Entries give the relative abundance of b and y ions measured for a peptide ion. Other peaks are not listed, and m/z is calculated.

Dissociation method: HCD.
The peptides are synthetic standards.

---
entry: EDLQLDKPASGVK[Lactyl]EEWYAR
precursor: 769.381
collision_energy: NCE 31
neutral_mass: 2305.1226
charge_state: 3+
mz: [175.12, 245.08, 246.16, 358.16, 409.22, 470.24, 486.22, 527.25, 549.28, 576.79, 577.79, 595.30, 599.30, 627.32, 648.81, 684.33, 724.34, 727.38, 732.86, 796.91, 842.43, 853.38, 910.96, 949.46, 974.99, 1010.52, 1053.50, 1097.55, 1152.57, 1154.57, 1209.59, 1253.64, 1296.62, 1367.66, 1453.75, 1464.71, 1582.80, 1592.81, 1711.84]
ab: [69, 83, 45, 35, 52, 24, 32, 36, 4, 9, 7, 63, 16, 7, 7, 16, 75, 14, 35, 23, 9, 100, 29, 1, 2, 7, 85, 10, 16, 16, 11, 10, 21, 4, 2, 34, 1, 1, 2]
ion: ["y1", "b2", "y2", "b3", "y3", "b8(2+)", "b4", "y7(2+)", "b10(2+)", "y8(2+)", "b11(2+)", "y4", "b5", "b12(2+)", "y10(2+)", "y11(2+)", "y5", "b13(2+)", "y12(2+)", "y13(2+)", "b7", "y6", "y15(2+)", "b16(2+)", "y16(2+)", "b9", "y7", "b10", "y8", "b11", "y9", "b12", "y10", "y11", "b13", "y12", "b14", "y13", "b15"]

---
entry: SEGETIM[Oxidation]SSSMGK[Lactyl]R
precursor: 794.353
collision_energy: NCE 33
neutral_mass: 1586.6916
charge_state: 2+
mz: [175.12, 217.08, 274.10, 375.24, 403.15, 432.26, 486.22, 504.19, 542.76, 563.30, 617.28, 650.33, 737.36, 764.31, 824.39, 971.43, 1084.51, 1185.56, 1371.62]
ab: [31, 32, 28, 4, 10, 18, 5, 9, 2, 11, 5, 24, 34, 2, 96, 100, 31, 36, 11]
ion: ["y1", "b2", "b3", "y2", "b4", "y3", "y8(2+)", "b5", "y9(2+)", "y4", "b6", "y5", "y6", "b7", "y7", "y8", "y9", "y10", "y12"]

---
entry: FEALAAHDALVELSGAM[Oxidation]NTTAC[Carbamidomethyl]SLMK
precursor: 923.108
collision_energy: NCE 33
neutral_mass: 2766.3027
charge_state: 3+
mz: [147.11, 277.12, 278.15, 348.16, 391.24, 463.72, 478.27, 520.26, 569.80, 603.31, 634.32, 740.37, 855.40, 926.44, 1039.52, 1138.59, 1267.63, 1380.72, 1467.75, 1595.81]
ab: [31, 21, 26, 20, 8, 10, 18, 5, 8, 6, 11, 14, 21, 58, 100, 61, 81, 15, 9, 7]
ion: ["y1", "b2", "y2", "b3", "y3", "b9(2+)", "y4", "b10(2+)", "b11(2+)", "b6", "b12(2+)", "b7", "b8", "b9", "b10", "b11", "b12", "b13", "b14", "b16"]

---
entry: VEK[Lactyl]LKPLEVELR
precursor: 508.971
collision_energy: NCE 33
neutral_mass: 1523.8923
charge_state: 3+
mz: [175.12, 229.12, 258.66, 288.20, 417.25, 428.25, 429.23, 492.30, 505.30, 516.31, 542.32, 548.84, 645.36, 648.90, 670.41, 713.42, 758.44, 855.49, 880.55, 983.59, 1009.59, 1096.67]
ab: [10, 14, 1, 25, 13, 13, 16, 12, 1, 24, 2, 1, 24, 28, 1, 26, 11, 100, 1, 17, 3, 9]
ion: ["y1", "b2", "y4(2+)", "y2", "y3", "y7(2+)", "b3", "y8(2+)", "b8(2+)", "y4", "b4", "y9(2+)", "y5", "y10(2+)", "b5", "y11(2+)", "y6", "y7", "b7", "y8", "b8", "y9"]

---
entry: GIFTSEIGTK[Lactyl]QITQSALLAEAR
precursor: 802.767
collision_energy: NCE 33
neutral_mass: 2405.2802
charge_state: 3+
mz: [171.11, 175.12, 188.10, 246.16, 280.16, 318.18, 375.20, 419.23, 446.24, 506.26, 559.32, 635.30, 672.40, 743.44, 748.39, 805.41, 830.47, 906.46, 958.53, 1059.58, 1106.57, 1172.66, 1234.63, 1300.72, 1658.91]
ab: [13, 22, 2, 30, 2, 11, 20, 8, 46, 2, 38, 14, 54, 46, 13, 2, 79, 4, 49, 100, 4, 33, 5, 22, 3]
ion: ["b2", "y1", "y3(2+)", "y2", "y5(2+)", "b3", "y3", "b4", "y4", "b5", "y5", "b6", "y6", "y7", "b7", "b8", "y8", "b9", "y9", "y10", "b10", "y11", "b11", "y12", "y15"]

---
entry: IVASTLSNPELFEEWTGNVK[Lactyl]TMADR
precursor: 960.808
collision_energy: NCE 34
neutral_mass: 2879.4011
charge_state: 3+
mz: [175.12, 213.16, 284.20, 492.22, 593.27, 793.39, 1063.52, 1164.57, 1350.65, 1608.73]
ab: [100, 33, 10, 20, 39, 44, 45, 41, 18, 13]
ion: ["y1", "b2", "b3", "y4", "y5", "y6", "y9", "y10", "y11", "y13"]

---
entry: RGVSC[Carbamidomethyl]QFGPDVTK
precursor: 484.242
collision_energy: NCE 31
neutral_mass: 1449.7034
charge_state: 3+
mz: [147.11, 157.10, 248.16, 280.16, 280.63, 308.67, 313.20, 344.66, 347.23, 400.23, 418.20, 495.23, 559.31, 560.26, 616.33, 652.81, 688.32, 763.40, 835.39, 891.46, 892.41]
ab: [46, 26, 39, 20, 5, 7, 34, 9, 21, 70, 38, 6, 65, 43, 100, 1, 84, 49, 11, 1, 12]
ion: ["y1", "b3(2+)", "y2", "y5(2+)", "b5(2+)", "y6(2+)", "b3", "b6(2+)", "y3", "b4", "b7(2+)", "b9(2+)", "y5", "b5", "y6", "b12(2+)", "b6", "y7", "b7", "y8", "b8"]

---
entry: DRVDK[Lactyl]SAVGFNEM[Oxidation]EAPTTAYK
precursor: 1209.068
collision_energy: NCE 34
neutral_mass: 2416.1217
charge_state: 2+
mz: [147.11, 310.18, 381.21, 482.26, 486.23, 680.36, 686.35, 695.83, 751.40, 844.42, 943.48, 1000.51, 1147.57, 1261.62, 1390.66, 1737.77]
ab: [28, 50, 32, 35, 60, 100, 16, 15, 31, 42, 60, 23, 27, 21, 20, 19]
ion: ["y1", "y2", "y3", "y4", "b4", "y6", "b5", "b12(2+)", "y7", "b7", "b8", "b9", "b10", "b11", "b12", "b15"]